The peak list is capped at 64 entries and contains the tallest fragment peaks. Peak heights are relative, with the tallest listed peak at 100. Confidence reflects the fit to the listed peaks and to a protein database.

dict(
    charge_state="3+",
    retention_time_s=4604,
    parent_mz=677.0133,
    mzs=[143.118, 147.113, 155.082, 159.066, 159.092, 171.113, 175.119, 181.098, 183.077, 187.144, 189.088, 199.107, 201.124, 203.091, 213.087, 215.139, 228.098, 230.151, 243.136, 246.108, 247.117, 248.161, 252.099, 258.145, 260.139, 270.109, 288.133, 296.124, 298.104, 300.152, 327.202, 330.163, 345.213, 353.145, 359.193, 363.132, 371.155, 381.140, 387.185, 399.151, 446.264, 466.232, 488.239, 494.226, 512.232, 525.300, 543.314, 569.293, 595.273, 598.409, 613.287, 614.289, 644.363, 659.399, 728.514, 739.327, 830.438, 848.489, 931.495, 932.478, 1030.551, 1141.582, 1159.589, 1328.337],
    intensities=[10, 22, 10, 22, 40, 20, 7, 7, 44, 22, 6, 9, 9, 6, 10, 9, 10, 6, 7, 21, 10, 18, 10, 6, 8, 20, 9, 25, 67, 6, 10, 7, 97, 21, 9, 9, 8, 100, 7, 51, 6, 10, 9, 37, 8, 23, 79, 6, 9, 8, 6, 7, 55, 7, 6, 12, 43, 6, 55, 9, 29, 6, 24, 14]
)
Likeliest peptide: (fo)-GPDTITSGLEVTWTPTPTK
Certainty: highly likely, 85%
Competing matches: none found
Chemical formula: C90H141N21O32
From protein: Catalase-peroxidase (katG, A0A8S8ZXI8)
Observed mass: 2028.018 Da
Residues the ladder does not order: G1-P2, S7-L9
Peak labels:
- 143.118: internal GL-CO
- 147.113: y1
- 155.082: a2
- 159.092: immonium W
- 171.113: internal GL
- 181.098: internal TP-H2O
- 183.077: b2
- 187.144: internal TI-CO
- 189.088: internal TS
- 199.107: internal TP
- 201.124: internal VT
- 213.087: internal PD
- 215.139: internal TI
- 228.098: internal TSG-H2O
- 230.151: y2-H2O
- 243.136: internal LE
- 246.108: internal TSG
- 248.161: y2
- 258.145: internal SGL
- 260.139: internal TW-CO
- 270.109: a3
- 288.133: internal TW
- 298.104: b3
- 327.202: y3-H2O
- 330.163: internal DTI
- 345.213: y3
- 359.193: internal ITSG
- 371.155: a4
- 381.140: b4-H2O
- 387.185: internal SGLE
- 399.151: b4
- 446.264: y4
- 494.226: b5-H2O
- 512.232: b5
- 525.300: y5-H2O
- 543.314: y5
- 595.273: b6-H2O
- 613.287: b6
- 644.363: y6
- 739.327: b8-H2O
- 830.438: y7
- 931.495: y8
- 1030.551: y9
- 1141.582: y10-H2O
- 1159.589: y10

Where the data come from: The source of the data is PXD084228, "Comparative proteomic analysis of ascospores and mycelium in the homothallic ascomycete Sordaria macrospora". Organism: Sordaria macrospora. Sample conditions: genotype: wild type; medium: SWG medium. The digestion used trypsin. The instrument in this experiment was Q Exactive HF; ions were fragmented by HCD.